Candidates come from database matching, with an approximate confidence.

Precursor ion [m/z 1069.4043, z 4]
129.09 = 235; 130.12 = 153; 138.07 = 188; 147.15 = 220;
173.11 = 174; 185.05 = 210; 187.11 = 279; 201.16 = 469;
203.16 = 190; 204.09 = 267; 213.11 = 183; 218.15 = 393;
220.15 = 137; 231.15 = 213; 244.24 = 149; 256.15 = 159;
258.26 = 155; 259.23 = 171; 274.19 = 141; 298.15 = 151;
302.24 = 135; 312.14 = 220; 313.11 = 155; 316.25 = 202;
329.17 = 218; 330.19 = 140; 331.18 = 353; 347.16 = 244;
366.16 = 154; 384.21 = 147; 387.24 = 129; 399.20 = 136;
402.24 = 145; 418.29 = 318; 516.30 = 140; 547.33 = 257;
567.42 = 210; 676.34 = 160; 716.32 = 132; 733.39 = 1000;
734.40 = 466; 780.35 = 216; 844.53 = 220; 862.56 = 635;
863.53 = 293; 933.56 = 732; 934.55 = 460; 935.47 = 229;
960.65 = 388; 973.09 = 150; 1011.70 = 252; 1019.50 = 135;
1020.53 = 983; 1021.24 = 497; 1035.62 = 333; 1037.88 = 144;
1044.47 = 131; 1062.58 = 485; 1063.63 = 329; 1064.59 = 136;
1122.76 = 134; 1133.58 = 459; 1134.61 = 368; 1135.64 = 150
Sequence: not identified

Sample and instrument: Species sampled: Homo sapiens. Recorded for this sample: material: fresh frozen brain tissue; clinical group: normal brain. Spectra were acquired on Orbitrap Fusion Lumos. Fragment m/z values are accurate only to about 0.5.